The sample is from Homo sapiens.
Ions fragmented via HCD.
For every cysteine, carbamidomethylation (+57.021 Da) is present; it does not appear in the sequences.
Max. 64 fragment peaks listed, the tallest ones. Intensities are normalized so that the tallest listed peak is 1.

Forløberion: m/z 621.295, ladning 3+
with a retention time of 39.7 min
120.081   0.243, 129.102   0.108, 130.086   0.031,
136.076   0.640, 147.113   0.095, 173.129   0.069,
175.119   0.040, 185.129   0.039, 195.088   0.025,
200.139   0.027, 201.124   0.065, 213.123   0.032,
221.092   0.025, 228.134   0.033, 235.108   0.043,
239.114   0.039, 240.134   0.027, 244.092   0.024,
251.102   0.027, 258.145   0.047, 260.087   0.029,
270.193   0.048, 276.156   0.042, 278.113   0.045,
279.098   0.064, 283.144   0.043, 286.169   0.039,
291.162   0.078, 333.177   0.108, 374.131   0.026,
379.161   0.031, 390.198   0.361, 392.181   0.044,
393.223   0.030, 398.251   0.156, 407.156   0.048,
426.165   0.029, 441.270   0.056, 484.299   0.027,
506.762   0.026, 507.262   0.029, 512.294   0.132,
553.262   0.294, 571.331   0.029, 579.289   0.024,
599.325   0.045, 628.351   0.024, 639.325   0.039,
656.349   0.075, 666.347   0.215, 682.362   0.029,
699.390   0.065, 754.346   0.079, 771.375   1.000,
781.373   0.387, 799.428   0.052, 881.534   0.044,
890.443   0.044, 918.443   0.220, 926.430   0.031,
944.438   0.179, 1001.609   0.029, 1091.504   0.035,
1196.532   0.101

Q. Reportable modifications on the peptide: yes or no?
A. No, nothing to report.

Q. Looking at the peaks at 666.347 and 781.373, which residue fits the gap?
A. Between the peaks lies a gap of 115.026, matching aspartate (D), for which the residue mass is 115.027.

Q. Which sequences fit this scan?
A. RIQNSGDFYDLYGGEK
Estimated probability: 0.99
Could also be: none

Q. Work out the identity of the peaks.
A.
F immonium	120.081
y1-H2O	129.102
y1-NH3	130.086
Y immonium	136.076
y1	147.113
int. YG	221.092
int. GGE	244.092
int. YD-CO	251.102
y2-H2O	258.145
int. SGD	260.087
b2	270.193
y2	276.156
int. YGG	278.113
int. YD	279.098
b5-H2O 2+	291.162
y3	333.177
int. NSGD	374.131
y4	390.198
int. YDL	392.181
b3	398.251
int. SGDF	407.156
int. DFY	426.165
a4	484.299
b4	512.294
y5	553.262
a5	571.331
b5	599.325
a6	628.351
b6-NH3	639.325
b6	656.349
y6	666.347
b7-NH3	754.346
b7	771.375
y7	781.373
a8	890.443
b8	918.443
y8-H2O	926.430
y8	944.438
y9	1091.504
b10	1196.532